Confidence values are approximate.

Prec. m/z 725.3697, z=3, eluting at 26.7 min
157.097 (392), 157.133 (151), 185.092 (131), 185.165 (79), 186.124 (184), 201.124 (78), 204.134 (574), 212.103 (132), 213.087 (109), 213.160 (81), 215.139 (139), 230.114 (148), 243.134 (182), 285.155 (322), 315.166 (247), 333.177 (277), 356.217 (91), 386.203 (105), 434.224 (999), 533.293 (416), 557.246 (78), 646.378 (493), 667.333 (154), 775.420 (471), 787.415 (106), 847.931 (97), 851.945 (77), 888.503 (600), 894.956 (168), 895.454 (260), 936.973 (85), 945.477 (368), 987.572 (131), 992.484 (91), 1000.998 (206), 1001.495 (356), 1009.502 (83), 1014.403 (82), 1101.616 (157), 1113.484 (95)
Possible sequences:
  GVQTSENNDKNVLELVTEGK	confident
Mods: none
Monoisotopic mass: 2173.0863 Da
Mass error: +0.5 ppm
Backbone bonds with an ion: 12 of 19
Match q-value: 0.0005
Source protein: DUF1934 domain-containing protein (Cthe_1936, A3DGS5)
Protein's organism: Acetivibrio thermocellus
Annotated peaks: 434.224 -> y(4), 888.503 -> y(8), 204.134 -> y(2), 646.378 -> y(6), 775.420 -> y(7), 533.293 -> y(5), 157.097 -> b(2), 945.477 -> y(17)++, 1001.495 -> y(18)-NH3++ isotope, 285.155 -> b(3), 333.177 -> y(3), 895.454 -> y(16)++ isotope, 315.166 -> y(3)-H2O, 1000.998 -> y(18)-NH3++, 186.124 -> y(2)-H2O, 243.134 -> internal LE, 894.956 -> y(16)++, 1101.616 -> y(10), 230.114 -> internal QT, 215.139 -> internal LE-CO, 212.103 -> internal QT-H2O, 987.572 -> y(9), 386.203 -> b(4), 356.217 -> internal LEL, 1009.502 -> y(18)++, 213.160 -> internal VL, 185.165 -> internal VL-CO, 201.124 -> internal VT

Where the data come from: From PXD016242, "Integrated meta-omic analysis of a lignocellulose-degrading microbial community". Sample conditions: organism: SEM1b microbial consortium (Ruminiclostridium thermocellum, Coprothermobacter proteolyticus, Methanothermobacter thermautotrophicus and others); material: cells from culture; medium: spruce cellulose medium; time: 13 h. Proteolysis was carried out with trypsin. Instrument: Q Exactive (fragmentation by HCD).